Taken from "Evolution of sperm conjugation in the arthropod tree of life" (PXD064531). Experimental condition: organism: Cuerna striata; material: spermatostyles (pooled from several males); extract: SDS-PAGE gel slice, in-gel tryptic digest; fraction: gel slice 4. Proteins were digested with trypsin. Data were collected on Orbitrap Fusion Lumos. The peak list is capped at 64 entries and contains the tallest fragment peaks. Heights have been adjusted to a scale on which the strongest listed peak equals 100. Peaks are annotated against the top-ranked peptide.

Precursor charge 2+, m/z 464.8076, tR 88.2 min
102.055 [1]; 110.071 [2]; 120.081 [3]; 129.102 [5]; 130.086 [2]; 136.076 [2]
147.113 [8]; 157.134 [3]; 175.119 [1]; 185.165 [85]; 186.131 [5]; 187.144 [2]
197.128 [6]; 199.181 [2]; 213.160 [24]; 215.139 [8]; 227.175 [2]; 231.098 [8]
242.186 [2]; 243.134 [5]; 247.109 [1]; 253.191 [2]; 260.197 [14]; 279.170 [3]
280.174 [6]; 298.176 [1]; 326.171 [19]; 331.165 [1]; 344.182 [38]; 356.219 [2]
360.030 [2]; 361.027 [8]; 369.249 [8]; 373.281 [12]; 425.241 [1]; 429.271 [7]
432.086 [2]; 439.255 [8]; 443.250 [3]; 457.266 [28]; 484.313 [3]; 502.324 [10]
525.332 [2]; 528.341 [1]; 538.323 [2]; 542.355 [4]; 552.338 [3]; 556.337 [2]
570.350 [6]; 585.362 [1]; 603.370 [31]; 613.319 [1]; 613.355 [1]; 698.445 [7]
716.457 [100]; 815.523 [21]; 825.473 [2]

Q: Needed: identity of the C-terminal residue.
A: Lysine (K)

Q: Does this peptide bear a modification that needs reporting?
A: No modification to report.

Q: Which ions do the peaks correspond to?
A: 147.113 is y1, 260.197 is y2, 373.281 is y3, 502.324 is y4, 603.370 is y5, 716.457 is y6, 815.523 is y7, 213.160 is b2, 556.337 is b5, 129.102 is y1-H2O, 130.086 is y1-NH3, 242.186 is y2-H2O, 484.313 is y4-H2O, 585.362 is y5-H2O, 698.445 is y6-H2O, 538.323 is b5-H2O, 185.165 is a2, 528.341 is a5, 187.144 is internal-LT-CO, 197.128 is internal-LT-H2O, 199.181 is internal-LL-CO, 215.139 is internal-LT, 227.175 is internal-LL, 231.098 is internal-TE, 243.134 is internal-EL, 326.171 is internal-LTE-H2O, 344.182 is internal-LTE, 356.219 is internal-ELL, 443.250 is internal-VLTE, 457.266 is internal-LTEL, 102.055 is E immonium

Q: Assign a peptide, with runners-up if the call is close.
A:
* LVLTELLK (99%)